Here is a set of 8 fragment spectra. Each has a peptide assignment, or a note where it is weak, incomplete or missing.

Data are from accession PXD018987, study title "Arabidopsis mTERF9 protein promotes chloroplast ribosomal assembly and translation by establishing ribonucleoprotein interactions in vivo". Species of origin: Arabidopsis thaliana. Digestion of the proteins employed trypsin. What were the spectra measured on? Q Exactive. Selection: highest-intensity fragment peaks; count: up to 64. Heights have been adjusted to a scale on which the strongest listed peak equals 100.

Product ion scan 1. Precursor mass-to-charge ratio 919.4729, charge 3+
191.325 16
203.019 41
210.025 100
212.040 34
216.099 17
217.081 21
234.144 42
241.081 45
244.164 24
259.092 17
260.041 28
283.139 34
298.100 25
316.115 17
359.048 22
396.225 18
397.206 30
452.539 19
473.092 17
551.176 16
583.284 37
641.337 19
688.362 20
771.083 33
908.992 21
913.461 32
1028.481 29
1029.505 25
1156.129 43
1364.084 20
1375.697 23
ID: EEGEPGQIVKIEAPIHSSNVMLYSK with an M+1 precursor
Confidence: 0.90
Marked peaks: 234.144: y2, 397.206: y3, 641.337: y5, 583.284: y10(2+), 1375.697: y12, 688.362: y12(2+), 908.992: y16(2+), 1156.129: y21(2+), 259.092: b2, 316.115: b3, 241.081: b2-H2O, 298.100: b3-H2O, 913.461: prec-NH3(3+), 283.139: int(PGQ), 396.225: int(PGQI)

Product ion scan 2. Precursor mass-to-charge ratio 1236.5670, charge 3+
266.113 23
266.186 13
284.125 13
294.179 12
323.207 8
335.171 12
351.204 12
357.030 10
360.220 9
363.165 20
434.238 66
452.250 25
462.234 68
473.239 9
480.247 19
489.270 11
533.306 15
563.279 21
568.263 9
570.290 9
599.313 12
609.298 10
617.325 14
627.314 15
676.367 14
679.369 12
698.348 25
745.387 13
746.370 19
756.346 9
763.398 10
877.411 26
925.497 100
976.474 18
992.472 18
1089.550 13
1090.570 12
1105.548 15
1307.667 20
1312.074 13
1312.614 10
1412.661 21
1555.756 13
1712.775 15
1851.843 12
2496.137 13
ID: EGPPVFEQPEMTYEKLM[Oxidation]EYGNMLVMEQENVK with an M+2 precursor
Confidence: 0.35
Lower-ranked matches: EGPPVFEQPEM[Oxidation]TYEKLMEYGNMLVMEQENVK with an M+2 precursor (prob. 0.25); EGPPVFEQPEMTYEKLMEYGNM[Oxidation]LVMEQENVK with an M+2 precursor (prob. 0.25); something unlisted (prob. 0.15)
The doubt is over which residue is modified.
Marked peaks under the best match: 360.220: y3, 489.270: y4, 617.325: y5, 746.370: y6, 877.411: y7, 976.474: y8, 1089.550: y9, 284.125: b3, 480.247: b5, 627.314: b6, 756.346: b7, 599.313: y5-H2O, 266.113: b3-H2O, 363.165: b4-H2O, 462.234: b5-H2O, 609.298: b6-H2O, 452.250: a5, 294.179: int(PPV), 351.204: int(GPPV), 473.239: int(PVFE), 570.290: int(PPVFE), 698.348: int(PPVFEQ)

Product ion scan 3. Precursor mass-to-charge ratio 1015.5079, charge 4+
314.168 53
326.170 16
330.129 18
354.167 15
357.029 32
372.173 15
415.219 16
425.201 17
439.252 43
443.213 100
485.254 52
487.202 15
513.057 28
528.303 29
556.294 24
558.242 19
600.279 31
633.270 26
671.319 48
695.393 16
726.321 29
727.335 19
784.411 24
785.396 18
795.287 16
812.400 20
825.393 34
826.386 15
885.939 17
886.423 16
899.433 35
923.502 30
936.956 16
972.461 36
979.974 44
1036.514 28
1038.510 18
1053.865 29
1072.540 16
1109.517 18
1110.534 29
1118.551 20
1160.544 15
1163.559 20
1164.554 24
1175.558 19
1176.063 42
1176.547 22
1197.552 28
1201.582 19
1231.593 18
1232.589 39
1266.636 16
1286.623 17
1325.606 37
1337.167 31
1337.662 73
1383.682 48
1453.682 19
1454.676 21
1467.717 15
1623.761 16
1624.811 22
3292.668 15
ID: LAEEIDIDPKC[Carbamidomethyl]VPLLDYLSTFGLKESHFVQMYER with an M+3 precursor
Confidence: 0.99
Marked peaks: 726.321: y5, 825.393: y6, 972.461: y7, 1109.517: y8, 1325.606: y10, 1453.682: y11, 727.335: y11(2+), 812.400: y13(2+), 885.939: y14(2+), 979.974: y16(2+), 1036.514: y17(2+), 1175.558: y19(2+), 1337.167: y22(2+), 314.168: b3, 443.213: b4, 556.294: b5, 671.319: b6, 784.411: b7, 899.433: b8, 1383.682: b12, 425.201: b4-H2O, 415.219: a4, 528.303: a5, 326.170: int(IDP), 330.129: int(AEE), 354.167: int(EEI-H2O), 372.173: int(EEI), 439.252: int(PLLD), 485.254: int(PKC[Carbamidomethyl]V), 487.202: int(EEID), 695.393: int(PKC[Carbamidomethyl]VPL), 1176.063: y19(2+) 13C, 1337.662: y22(2+) 13C, 1454.676: y11 13C

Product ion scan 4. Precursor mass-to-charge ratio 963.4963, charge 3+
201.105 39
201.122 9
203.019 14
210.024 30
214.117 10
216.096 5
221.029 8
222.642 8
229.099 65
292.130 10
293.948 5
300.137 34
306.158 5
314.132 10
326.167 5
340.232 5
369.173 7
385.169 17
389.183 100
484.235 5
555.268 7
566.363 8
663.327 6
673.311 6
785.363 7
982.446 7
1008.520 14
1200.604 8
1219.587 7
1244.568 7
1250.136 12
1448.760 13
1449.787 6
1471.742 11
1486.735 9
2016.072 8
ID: KKAVEIHHGWYVPDAAAAAPSEAVPMAA with an M+1 precursor
Confidence: 0.60
Lower-ranked matches: something unlisted (prob. 0.40)
Marked peaks: 292.130: y3, 389.183: y4, 1448.760: b12, 1008.520: b19(2+), 1200.604: b23(2+), 1250.136: b24(2+), 214.117: int(AAA), 300.137: int(PMA), 314.132: int(PSE), 385.169: int(APSE), 484.235: int(PSEAV)

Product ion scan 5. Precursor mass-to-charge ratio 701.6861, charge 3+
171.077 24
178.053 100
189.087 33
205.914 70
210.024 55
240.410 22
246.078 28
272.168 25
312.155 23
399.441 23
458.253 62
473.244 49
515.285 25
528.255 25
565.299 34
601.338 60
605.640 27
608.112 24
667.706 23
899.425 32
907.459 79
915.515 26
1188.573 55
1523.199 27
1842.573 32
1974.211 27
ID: TSTPSTRN[Deamidated]GAVDSQVKSNPR
Confidence: 0.85
Lower-ranked matches: something unlisted (prob. 0.15)
Marked peaks: 272.168: y2, 473.244: y4, 601.338: y5, 458.253: y8(2+), 565.299: y10(2+), 907.459: y17(2+), 189.087: b2, 171.077: b2-H2O, 528.255: b11-H2O(2+)

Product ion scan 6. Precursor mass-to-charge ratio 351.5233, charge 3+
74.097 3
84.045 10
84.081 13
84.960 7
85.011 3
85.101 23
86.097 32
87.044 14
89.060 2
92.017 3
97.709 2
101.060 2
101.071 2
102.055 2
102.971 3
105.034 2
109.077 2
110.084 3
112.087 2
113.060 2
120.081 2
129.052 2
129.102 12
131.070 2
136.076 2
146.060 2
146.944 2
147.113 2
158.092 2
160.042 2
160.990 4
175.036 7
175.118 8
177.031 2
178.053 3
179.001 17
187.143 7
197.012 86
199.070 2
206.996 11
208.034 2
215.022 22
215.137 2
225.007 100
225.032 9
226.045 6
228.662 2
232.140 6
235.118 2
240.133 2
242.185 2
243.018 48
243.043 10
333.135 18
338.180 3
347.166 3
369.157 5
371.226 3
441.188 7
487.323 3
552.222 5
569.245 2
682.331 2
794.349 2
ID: LKEIQCYR
Confidence: 0.90
Marked peaks: 175.118: y1, 338.180: y2, 441.188: y3, 569.245: y4, 682.331: y5, 242.185: b2, 371.226: b3, 158.092: y1-NH3, 552.222: y4-NH3, 794.349: y6-NH3, 84.045: Imm-E-H2O, 84.081: Imm-K-NH3, 86.097: Imm-L/I, 101.071: Imm-Q, 102.055: Imm-E, 112.087: Imm-R-NH3, 136.076: Imm-Y

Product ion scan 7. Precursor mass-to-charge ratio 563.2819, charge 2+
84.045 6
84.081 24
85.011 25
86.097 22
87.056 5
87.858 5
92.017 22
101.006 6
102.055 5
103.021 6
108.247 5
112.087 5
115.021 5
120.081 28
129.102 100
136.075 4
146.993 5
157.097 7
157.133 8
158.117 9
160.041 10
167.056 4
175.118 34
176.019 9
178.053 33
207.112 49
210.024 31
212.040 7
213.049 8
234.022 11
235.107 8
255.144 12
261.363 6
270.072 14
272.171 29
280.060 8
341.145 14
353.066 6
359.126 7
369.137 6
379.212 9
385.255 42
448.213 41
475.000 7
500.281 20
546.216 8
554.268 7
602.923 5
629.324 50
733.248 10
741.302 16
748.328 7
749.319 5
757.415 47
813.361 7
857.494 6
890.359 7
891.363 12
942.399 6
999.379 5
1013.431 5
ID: DN[Ammonia-loss]GVKEDIPR
Confidence: 0.70
Lower-ranked matches: something unlisted (prob. 0.30)
Marked peaks: 175.118: y1, 272.171: y2, 385.255: y3, 500.281: y4, 629.324: y5, 757.415: y6, 379.212: y6(2+), 213.049: b2, 270.072: b3, 369.137: b4, 741.302: b7, 255.144: y2-NH3, 341.145: a4, 554.268: prec-H2O(2+), 84.045: Imm-E-H2O, 84.081: Imm-K-NH3, 86.097: Imm-L/I, 102.055: Imm-E, 112.087: Imm-R-NH3

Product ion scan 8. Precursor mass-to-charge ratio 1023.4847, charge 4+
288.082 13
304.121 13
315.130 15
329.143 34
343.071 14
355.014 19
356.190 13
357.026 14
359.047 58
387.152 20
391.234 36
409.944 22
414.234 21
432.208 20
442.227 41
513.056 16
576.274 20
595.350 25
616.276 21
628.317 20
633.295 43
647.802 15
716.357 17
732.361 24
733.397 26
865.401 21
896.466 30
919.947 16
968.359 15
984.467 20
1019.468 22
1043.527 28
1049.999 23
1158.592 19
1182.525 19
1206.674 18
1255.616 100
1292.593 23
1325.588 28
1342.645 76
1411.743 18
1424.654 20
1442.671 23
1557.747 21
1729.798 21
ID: IRIPDEKMTYYEDLAEMYVGDDVSPDFYGWVFPK with an M+2 precursor
Confidence: 0.90
Marked peaks: 391.234: y3, 733.397: y6, 896.466: y7, 1043.527: y8, 1255.616: y10, 628.317: y10(2+), 1342.645: y11, 595.350: b5, 919.947: b15(2+), 984.467: b16(2+), 1049.999: b17(2+), 288.082: int(GDD), 387.152: int(VGDD)